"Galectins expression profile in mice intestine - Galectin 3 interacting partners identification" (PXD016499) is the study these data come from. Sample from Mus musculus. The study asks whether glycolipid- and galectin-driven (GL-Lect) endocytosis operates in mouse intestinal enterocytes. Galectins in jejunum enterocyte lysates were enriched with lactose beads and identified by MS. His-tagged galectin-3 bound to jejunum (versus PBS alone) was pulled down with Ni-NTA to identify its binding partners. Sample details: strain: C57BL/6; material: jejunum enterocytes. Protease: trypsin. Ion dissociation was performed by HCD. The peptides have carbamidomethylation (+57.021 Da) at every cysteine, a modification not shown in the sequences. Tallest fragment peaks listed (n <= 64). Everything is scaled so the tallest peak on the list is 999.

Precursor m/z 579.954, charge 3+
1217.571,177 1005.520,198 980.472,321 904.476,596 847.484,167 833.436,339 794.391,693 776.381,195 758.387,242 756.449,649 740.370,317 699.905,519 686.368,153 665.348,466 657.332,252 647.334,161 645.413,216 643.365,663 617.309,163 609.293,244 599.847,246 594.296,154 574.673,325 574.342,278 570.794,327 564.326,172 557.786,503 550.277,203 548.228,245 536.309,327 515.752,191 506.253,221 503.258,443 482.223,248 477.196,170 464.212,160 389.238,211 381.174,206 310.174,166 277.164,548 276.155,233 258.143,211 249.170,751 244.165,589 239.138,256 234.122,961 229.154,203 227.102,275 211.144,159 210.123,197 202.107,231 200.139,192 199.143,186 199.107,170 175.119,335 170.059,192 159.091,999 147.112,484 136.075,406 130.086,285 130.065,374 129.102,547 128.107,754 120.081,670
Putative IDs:
- [+26.0157]-IHPEPGTWEEFLEK - fairly confident
Modified residues: an acetaldehyde adduct on the N-terminus | Cleavages seen: 10 of 13 | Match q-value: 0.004 | Protein's organism: Mus musculus | Observed mass: 1736.840 Da
Explained peaks:
* 159.091 = imm. W
* 249.170 = a2
* 794.391 = y6
* 120.081 = imm. F
* 277.164 = b2
* 129.102 = y1-H2O
* 147.112 = y1
* 665.348 = y5
* 503.258 = b4
* 536.309 = y4
* 980.472 = y7
* 740.370 = b7-H2O
* 130.086 = y1-NH3
* 657.332 = b6
* 482.223 = y7-NH3^2
* 609.293 = y10-H2O^2
* 758.387 = b7
* 276.155 = y2
* 389.238 = y3
* 258.143 = y2-H2O
* 381.174 = int(PEPG)
* 776.381 = y6-H2O
* 1217.571 = y10-H2O
* 647.334 = y5-H2O